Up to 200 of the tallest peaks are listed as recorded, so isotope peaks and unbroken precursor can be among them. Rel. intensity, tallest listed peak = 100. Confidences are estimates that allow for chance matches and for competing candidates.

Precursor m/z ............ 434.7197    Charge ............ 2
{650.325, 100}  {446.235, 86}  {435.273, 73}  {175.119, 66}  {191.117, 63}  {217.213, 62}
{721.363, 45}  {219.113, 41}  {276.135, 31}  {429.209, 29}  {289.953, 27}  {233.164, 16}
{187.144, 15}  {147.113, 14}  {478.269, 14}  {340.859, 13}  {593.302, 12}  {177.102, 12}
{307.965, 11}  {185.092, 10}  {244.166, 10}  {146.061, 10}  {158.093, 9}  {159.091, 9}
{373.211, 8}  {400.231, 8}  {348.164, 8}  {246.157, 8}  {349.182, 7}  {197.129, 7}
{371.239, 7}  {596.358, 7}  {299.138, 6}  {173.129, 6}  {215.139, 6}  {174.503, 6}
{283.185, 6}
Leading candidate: FAGFPSSR (confidence 0.99)
Theoretical neutral mass: 867.4239 Da
Protein's organism: Homo sapiens
Peptide ends: one end was not made by the enzyme
Residues whose order the peaks leave open: none
Peaks accounted for: {"158.093": "y1-NH3", "175.119": "y1", "185.092": "internal PS", "191.117": "a2", "219.113": "b2", "276.135": "b3", "349.182": "y3", "429.209": "y4-NH3", "446.235": "y4", "593.302": "y5", "650.325": "y6", "721.363": "y7"}

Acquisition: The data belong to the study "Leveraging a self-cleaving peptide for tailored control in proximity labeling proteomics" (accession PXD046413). The sample originates from Homo sapiens. Conditions of this sample: material: cells; extract: streptavidin pull-down of biotinylated proteins. Protein digestion was performed with trypsin. Instrument: Q Exactive HF. Fragments with a clear isotope pattern were recalculated as singly charged ions.